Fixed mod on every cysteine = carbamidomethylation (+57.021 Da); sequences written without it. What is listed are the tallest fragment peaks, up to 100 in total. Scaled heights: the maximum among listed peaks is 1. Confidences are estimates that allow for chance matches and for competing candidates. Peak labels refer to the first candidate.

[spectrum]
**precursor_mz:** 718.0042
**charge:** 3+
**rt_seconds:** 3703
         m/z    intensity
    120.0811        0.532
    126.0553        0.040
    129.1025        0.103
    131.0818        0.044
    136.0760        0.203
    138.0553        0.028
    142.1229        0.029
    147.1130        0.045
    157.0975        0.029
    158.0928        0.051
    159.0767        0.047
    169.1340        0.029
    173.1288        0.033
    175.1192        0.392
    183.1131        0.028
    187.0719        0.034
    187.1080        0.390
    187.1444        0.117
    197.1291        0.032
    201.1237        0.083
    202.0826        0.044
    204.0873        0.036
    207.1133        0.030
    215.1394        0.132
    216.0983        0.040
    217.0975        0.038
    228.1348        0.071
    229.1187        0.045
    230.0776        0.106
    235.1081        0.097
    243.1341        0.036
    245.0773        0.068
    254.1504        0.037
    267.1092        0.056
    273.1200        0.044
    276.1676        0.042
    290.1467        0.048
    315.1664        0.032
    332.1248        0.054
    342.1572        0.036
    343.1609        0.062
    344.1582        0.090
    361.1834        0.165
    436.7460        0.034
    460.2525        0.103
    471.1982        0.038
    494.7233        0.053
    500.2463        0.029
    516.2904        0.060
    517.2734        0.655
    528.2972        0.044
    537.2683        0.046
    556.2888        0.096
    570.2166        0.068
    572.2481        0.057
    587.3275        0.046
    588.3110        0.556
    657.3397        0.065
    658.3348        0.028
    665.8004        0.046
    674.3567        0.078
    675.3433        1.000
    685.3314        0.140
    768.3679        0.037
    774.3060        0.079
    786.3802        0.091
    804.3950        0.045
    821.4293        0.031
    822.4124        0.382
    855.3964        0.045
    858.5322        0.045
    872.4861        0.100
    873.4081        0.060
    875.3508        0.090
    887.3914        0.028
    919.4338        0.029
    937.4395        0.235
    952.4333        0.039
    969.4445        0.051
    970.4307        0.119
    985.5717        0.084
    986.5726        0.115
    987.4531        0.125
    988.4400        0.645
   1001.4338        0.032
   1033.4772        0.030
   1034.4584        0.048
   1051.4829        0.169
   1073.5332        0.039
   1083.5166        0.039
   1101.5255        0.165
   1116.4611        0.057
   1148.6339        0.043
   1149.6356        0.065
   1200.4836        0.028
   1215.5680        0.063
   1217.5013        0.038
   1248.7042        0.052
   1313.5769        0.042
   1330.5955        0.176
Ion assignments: 175.1192 y1, 290.1467 y2, 361.1834 y3, 460.2525 y4, 517.2734 y5, 588.3110 y6, 675.3433 y7, 822.4124 y8, 937.4395 y9, 1051.4829 y10, 969.4445 y18++, 215.1394 b2, 556.2888 b5, 685.3314 b6, 786.3802 b7, 873.4081 b8, 988.4400 b9, 494.7233 b9++, 1101.5255 b10, 1215.5680 b11, 1330.5955 b12, 665.8004 b12++, 158.0928 y1-NH3, 273.1200 y2-NH3, 344.1582 y3-NH3, 500.2463 y5-NH3, 657.3397 y7-H2O, 804.3950 y8-H2O, 919.4338 y9-H2O, 1033.4772 y10-H2O, 1034.4584 y10-NH3, 197.1291 b2-H2O, 254.1504 b3-H2O, 768.3679 b7-H2O, 855.3964 b8-H2O, 970.4307 b9-H2O, 1083.5166 b10-H2O, 1313.5769 b12-NH3, 187.1444 a2, 528.2972 a5, 1073.5332 a10, 129.1025 internal-GV-CO, 131.0818 internal-TG-CO, 157.0975 internal-GV, 159.0767 internal-TG, 187.0719 internal-AN(+0.98), 201.1237 internal-N(+0.98)I-CO, 202.0826 internal-ND-CO, 207.1133 internal-FS-CO, 216.0983 internal-SAG, 217.0975 internal-FS-H2O, 228.1348 internal-IN, 229.1187 internal-N(+0.98)I, 230.0776 internal-ND, 235.1081 internal-FS, 267.1092 internal-HE, 315.1664 internal-SAGV, 342.1572 internal-GFH, 343.1609 internal-N(+0.98)IN, 471.1982 internal-GFHE, 120.0811 Imm-F
Best match: LTGFHETSN(+0.98)INDFSAGVAN(+0.98)R [99%]
Elemental formula: C92H138N26O34 | Error: +1.8 ppm | Explained intensity: 76% | Bonds covered: 16 of 19 | Observed mass: 2150.991 Da | Order not shown by the fragments: L1-T2, G3-H5

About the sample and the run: Recorded for this sample: organism: Mus musculus; material: brain; treatment: sialidase. Enzymatic digestion was performed using trypsin. Instrument: Orbitrap Fusion Lumos, HCD.